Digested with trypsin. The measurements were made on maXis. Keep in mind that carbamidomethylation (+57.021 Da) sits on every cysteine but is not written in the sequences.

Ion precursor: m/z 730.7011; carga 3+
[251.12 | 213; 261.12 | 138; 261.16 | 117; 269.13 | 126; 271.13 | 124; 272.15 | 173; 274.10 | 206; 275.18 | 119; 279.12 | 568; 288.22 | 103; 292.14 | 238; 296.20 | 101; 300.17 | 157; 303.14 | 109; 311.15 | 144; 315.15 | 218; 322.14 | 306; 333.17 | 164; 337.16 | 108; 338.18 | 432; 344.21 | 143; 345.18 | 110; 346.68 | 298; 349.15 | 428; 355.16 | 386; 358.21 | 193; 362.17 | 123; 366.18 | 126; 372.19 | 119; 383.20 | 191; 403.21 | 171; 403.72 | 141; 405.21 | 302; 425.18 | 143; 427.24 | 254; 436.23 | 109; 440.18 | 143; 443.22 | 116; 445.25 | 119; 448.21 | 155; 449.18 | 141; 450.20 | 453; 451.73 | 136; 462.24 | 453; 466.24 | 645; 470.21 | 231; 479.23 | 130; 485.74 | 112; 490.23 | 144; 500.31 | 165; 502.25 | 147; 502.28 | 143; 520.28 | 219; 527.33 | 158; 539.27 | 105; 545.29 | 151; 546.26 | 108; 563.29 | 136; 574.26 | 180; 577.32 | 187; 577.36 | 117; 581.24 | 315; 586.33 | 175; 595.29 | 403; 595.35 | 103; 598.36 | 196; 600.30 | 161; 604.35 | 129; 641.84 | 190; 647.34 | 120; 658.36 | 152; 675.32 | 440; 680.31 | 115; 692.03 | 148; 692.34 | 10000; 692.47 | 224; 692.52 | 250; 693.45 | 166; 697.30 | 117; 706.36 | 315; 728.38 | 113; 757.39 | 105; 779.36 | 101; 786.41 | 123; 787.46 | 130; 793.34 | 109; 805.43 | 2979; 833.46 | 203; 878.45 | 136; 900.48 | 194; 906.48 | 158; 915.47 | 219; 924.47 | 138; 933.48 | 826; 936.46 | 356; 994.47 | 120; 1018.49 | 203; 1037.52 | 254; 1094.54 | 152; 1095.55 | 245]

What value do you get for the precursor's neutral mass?
2189.081 Da, which is the difference m/z − 1.00728 multiplied by 3.

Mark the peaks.
251.12: a2 | 279.12: b2 | 322.14: int TGY | 338.18: y2 | 346.68: y5++ | 349.15: int GYQ | 355.16: int PEQ | 403.21: b7++ | 405.21: int YQL | 445.25: int IVMT | 450.20: int TGYQ | 462.24: int FADK | 466.24: y3 | 539.27: b10-NH3++ | 595.29: y4 | 675.32: y5-NH3 | 692.34: y5 | 706.36: b6 | 805.43: b7 | 915.47: y7-H2O | 933.48: y7 | 936.46: b8 | 1037.52: b9 | 1094.54: b10

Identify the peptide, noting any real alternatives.
- MFADKIVMTGYQLPEQYR, high

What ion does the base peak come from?
You are looking at y5 at m/z 692.34, which corresponds to the last 5 residues (PEQYR), charge 1+.

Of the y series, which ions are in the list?
y2, y3, y4, y5 and y7.